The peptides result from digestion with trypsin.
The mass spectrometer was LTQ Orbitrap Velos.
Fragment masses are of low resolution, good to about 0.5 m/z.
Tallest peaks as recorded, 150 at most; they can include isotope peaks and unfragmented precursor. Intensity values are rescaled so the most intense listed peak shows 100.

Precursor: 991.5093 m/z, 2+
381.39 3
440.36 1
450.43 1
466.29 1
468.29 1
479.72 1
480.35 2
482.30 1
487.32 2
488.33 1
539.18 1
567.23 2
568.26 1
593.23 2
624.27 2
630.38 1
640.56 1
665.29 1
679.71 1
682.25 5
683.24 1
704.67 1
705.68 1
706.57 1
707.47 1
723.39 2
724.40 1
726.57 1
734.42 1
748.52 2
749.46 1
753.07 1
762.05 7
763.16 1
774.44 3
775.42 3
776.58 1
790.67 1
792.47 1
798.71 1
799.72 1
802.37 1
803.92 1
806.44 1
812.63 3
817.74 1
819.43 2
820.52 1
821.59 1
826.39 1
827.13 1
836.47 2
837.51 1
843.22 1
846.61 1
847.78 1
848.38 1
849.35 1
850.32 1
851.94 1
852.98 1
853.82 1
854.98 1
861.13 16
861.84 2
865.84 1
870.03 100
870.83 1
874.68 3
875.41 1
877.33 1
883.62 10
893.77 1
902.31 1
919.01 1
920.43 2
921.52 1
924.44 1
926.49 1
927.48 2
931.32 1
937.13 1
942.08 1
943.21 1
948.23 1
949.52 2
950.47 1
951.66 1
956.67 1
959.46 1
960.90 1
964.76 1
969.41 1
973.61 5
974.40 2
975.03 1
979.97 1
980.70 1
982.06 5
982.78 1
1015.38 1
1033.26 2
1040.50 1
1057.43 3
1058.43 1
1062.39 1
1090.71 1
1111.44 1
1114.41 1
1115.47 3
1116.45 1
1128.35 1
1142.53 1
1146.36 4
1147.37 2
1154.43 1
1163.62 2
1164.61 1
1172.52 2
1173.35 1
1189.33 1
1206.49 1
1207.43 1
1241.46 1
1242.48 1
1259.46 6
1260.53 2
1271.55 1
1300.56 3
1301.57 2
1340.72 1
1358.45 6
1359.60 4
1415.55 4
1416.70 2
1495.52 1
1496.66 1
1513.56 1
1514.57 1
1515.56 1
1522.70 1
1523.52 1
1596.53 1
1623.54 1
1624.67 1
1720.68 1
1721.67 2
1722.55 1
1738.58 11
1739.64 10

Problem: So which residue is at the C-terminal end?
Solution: K, lysine.

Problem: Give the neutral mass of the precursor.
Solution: 1981.004 Da, from (m/z − 1.00728) × 2.

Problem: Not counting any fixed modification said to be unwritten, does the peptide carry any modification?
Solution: Modifications to report: none.

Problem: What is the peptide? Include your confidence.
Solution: TDNHVDHTLIIVHGADPK
Est. probability: 99%
Other contenders: nothing close

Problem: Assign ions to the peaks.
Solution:
| m/z | ion |
|---|---|
| 567.23 | b5 |
| 568.26 | b5 M+1 |
| 682.25 | b6 |
| 683.24 | b6 M+1 |
| 723.39 | y7 |
| 724.40 | y7 M+1 |
| 836.47 | y8 |
| 837.51 | y8 M+1 |
| 861.13 | b16-H2O²⁺ or b16-NH3²⁺ |
| 870.03 | b16²⁺ |
| 883.62 | y16²⁺ |
| 1033.26 | b9 |
| 1146.36 | b10 |
| 1147.37 | b10 M+1 |
| 1163.62 | y11 |
| 1164.61 | y11 M+1 |
| 1259.46 | b11 |
| 1260.53 | b11 M+1 |
| 1300.56 | y12 |
| 1301.57 | y12 M+1 |
| 1358.45 | b12 |
| 1359.60 | b12 M+1 |
| 1415.55 | y13 |
| 1416.70 | y13 M+1 |
| 1738.58 | b16 |
| 1739.64 | b16 M+1 |

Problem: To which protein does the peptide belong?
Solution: Apolipophorins (BEMITA_LOCUS5570, A0A9P0F084), residues 1223 to 1240; it is shared, with other genes numbering 1.

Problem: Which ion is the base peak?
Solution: The peak at m/z 870.03 belongs to b16²⁺, i.e. the first 16 residues (TDNHVDHTLIIVHGAD), charge 2+.

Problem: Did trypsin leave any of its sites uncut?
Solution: None present.

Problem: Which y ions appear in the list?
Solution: y7, y8, y11, y12, y13 and y16.